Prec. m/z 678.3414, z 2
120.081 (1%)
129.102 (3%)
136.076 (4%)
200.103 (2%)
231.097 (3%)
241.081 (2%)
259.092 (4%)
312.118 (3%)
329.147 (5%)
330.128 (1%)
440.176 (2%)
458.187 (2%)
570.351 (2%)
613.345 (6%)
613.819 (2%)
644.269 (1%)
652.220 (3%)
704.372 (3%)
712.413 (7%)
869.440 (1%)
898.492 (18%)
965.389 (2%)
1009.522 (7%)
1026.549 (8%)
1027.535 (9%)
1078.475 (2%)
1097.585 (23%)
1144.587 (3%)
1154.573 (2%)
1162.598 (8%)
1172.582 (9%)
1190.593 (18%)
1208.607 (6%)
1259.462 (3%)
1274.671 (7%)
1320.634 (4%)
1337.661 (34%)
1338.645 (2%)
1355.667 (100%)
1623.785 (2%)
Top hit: EEAQWVRKYF
Certainty: very high, 99%
Other candidates: -
Modified residues: none
Chemical formula: C64H90N16O17
Calculated monoisotopic mass: 1354.6670 Da
Mass error: +0.9 ppm
Share of listed intensity explained: 76%
Bond coverage: 8 of 9
Measured neutral mass: 1354.668 Da
Order not fixed by the main ion series: R7-K8
Peaks accounted for: y2 = 329.147 | y4 = 613.345 | y5 = 712.413 | y6 = 898.492 | y7 = 1026.549 | y8 = 1097.585 | y9++ = 613.819 | b2 = 259.092 | b3 = 330.128 | b4 = 458.187 | b5 = 644.269 | b8 = 1027.535 | b9 = 1190.593 | b2-H2O = 241.081 | b3-H2O = 312.118 | b4-H2O = 440.176 | b8-H2O = 1009.522 | b9-H2O = 1172.582 | a2 = 231.097 | a9 = 1162.598 | precursor = 1355.667 | int(AQ) = 200.103 | int(WVRK) = 570.351 | Imm-F = 120.081 | Imm-Y = 136.076

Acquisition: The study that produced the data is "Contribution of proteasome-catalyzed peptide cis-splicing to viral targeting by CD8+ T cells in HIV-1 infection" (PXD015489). Sample: Homo sapiens. Sample details: strain: C8166; material: T cell line cells; treatment: uninfected; extract: HLA class I-bound peptides (W6/32 immunoprecipitation). Enzyme: none (no digestion step). The instrument in this experiment was Orbitrap Fusion Lumos.